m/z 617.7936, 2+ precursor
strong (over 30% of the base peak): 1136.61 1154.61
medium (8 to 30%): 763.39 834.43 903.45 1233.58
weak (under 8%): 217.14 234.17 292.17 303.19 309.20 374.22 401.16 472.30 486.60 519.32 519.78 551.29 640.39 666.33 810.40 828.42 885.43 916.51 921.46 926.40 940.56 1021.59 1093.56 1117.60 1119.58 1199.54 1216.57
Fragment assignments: y3 = 309.20 | y6 = 666.33 | y7 = 763.39 | y8 = 834.43 | b2 = 234.17 | b3 = 401.16 | b8 = 926.40 | y3-NH3 = 292.17 | y9-H3PO4 = 903.45 | b2-NH3 = 217.14 | b3-H3PO4 = 303.19 | b4-H3PO4 = 374.22 | b8-H3PO4 = 828.42 | b9-H3PO4 = 885.43
Proposed peptide: AR[Label:13C(6)]S[Phospho]APPMEGAR[Label:13C(6)] - 99%
Theoretical neutral mass: 1233.5728 Da
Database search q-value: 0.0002
Taxon: Homo sapiens
Observed mass: 1233.573 Da
Residues the ladder does not order: A1-R2, P6-E8, G9-R11

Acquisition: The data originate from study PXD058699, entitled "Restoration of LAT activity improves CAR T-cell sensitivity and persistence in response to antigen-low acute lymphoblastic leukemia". The biological source of the sample is Homo sapiens. Peptides were produced with trypsin as the protease. Instrument = Q Exactive HF-X. The peak lists were processed by MaxQuant, which moves fragments of known charge to their 1+ m/z.